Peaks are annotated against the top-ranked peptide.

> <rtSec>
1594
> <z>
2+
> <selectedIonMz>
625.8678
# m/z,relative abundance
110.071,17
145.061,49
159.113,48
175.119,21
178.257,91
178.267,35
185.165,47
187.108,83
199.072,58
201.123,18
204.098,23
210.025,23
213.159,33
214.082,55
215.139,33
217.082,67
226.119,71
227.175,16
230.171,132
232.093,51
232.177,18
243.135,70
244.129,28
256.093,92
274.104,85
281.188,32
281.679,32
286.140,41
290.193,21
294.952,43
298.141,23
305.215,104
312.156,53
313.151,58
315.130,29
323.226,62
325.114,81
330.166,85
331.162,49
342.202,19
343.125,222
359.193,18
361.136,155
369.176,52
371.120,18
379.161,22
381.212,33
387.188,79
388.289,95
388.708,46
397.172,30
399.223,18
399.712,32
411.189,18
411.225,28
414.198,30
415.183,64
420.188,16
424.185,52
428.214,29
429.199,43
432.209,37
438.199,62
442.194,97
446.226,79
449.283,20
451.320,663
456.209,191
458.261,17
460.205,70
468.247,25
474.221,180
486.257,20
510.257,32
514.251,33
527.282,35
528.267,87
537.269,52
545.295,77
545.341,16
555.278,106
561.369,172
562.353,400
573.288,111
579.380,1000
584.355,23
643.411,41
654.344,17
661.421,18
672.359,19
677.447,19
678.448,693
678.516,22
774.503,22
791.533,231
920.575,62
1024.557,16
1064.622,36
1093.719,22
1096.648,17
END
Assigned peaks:
145.06 internal SG
159.11 a2
185.17 internal LV-CO
187.11 b2
199.07 internal SE-H2O
213.16 internal LV
214.08 internal SGS-H2O
215.14 internal EL-CO
217.08 internal SE
226.12 b3-H2O
232.09 internal SGS
243.14 internal EL
244.13 b3
256.09 internal GSE-H2O
274.10 internal GSE
305.22 cleaved tag
312.16 internal SEL-H2O
313.15 b4-H2O
330.17 internal SEL
331.16 b4
342.20 internal ELV
361.14 internal SGSE
387.19 internal GSEL
432.21 a5
442.19 b5-H2O
451.32 y1
460.21 b5
545.30 a6
555.28 b6-H2O
561.37 y2-H2O
562.35 y2-NH3
573.29 b6
579.38 y2
654.34 b7-H2O
661.42 y3-NH3
672.36 b7
678.45 y3
774.50 y4-NH3
791.53 y4
920.58 y5
1064.62 y7
Candidates: {"VSGSELVQK(+304.21)": "99%"}
Calculated monoisotopic mass: 1249.7203 Da
Mass error: +0.6 ppm
Cleavages seen: 7 of 8
From protein: 26S proteasome regulatory subunit 8 (Psmc5, P62196)
Protein positions: 214-222
Protein's organism: Mus musculus
Neutral mass: 1249.721 Da
Order not shown by the fragments: V1-S2

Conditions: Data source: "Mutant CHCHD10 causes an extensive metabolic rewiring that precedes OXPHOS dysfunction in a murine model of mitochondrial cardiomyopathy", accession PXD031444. The sample material stems from Mus musculus. Experimental condition: material: heart. Cleavage enzyme: trypsin. Which instrument and fragmentation? Orbitrap Fusion Lumos and HCD.